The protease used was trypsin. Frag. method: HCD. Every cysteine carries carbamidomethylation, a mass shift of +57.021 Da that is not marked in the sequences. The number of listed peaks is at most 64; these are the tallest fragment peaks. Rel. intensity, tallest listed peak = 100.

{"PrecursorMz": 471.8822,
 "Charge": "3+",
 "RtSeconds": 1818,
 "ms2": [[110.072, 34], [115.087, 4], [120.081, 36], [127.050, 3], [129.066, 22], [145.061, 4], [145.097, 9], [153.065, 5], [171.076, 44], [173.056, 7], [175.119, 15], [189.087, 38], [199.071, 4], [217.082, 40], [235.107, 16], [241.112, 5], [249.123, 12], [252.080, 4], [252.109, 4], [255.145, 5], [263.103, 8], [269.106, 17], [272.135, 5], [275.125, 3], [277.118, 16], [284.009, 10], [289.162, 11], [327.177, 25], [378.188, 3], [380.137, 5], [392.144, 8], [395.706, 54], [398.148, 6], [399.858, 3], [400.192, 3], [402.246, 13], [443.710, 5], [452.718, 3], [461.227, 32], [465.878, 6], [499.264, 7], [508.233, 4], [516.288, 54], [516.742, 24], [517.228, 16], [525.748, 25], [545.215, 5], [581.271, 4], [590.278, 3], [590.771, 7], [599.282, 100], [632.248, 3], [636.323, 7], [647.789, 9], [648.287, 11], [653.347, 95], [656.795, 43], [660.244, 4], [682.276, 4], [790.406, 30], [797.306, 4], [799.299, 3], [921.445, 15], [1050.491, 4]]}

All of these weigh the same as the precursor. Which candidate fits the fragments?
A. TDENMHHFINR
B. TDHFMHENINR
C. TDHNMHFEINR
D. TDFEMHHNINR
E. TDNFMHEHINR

D, peptide TDFEMHHNINR.

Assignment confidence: 99%
Assigned peaks:
110.072,imm H
120.081,imm F
175.119,y1
189.087,a2
199.071,b2-H2O
217.082,b2
235.107,internal-DF-CO
241.112,internal-MH-CO
249.123,internal-FE-CO
252.109,internal-HN
263.103,internal-DF
269.106,internal-MH
272.135,y2-NH3
275.125,internal-HH
277.118,internal-FE
289.162,y2
327.177,y5^2
380.137,internal-EMH-H2O
392.144,internal-DFE
395.706,y6^2
398.148,internal-EMH
399.858,y9^3
400.192,y9^3 13C
402.246,y3
452.718,y7-NH3^2
461.227,y7^2
465.878,precursor-H2O^3
499.264,y4-NH3
516.288,y4
516.742,y8-H2O^2
525.748,y8^2
545.215,internal-FEMH
590.278,y9-H2O^2
590.771,y9-NH3^2
599.282,y9^2
636.323,y5-NH3
647.789,y10-H2O^2
648.287,y10-NH3^2
653.347,y5
656.795,y10^2
790.406,y6
921.445,y7
1050.491,y8